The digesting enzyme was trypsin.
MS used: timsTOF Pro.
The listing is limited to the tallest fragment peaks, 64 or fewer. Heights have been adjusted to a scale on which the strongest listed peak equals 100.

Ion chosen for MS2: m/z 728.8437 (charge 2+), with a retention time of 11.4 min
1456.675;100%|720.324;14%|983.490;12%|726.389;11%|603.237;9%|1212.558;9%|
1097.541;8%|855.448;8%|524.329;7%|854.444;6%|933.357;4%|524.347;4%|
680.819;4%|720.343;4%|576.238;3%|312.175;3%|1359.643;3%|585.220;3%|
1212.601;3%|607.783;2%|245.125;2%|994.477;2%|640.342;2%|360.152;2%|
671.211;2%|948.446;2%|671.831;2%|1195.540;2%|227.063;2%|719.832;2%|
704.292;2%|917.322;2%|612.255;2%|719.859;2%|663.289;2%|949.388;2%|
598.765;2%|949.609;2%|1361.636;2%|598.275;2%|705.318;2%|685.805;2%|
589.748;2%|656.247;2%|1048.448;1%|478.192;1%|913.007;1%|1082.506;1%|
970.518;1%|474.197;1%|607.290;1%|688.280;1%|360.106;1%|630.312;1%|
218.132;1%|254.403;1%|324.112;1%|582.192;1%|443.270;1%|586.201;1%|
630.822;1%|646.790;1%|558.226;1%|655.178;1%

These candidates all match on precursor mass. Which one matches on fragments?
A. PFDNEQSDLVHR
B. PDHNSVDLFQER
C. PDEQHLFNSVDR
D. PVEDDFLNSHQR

The answer is A, PFDNEQSDLVHR. Ion types: b and y; matched: 13 for A, 1 for B, 2 for C and 1 for D.

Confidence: 99%
Marked peaks:
y2	312.175
y4	524.329
y6	726.389
y7	854.444
y8	983.490
y9	1097.541
y10	1212.558
y11	1359.643
b2	245.125
b3	360.152
b4	474.197
b5	603.237
b8	933.357
y10-NH3	1195.540
y10-NH3^2+	598.275
b5-H2O	585.220
precursor-H2O^2+	719.832
precursor-NH3^2+	720.324
precursor	1456.675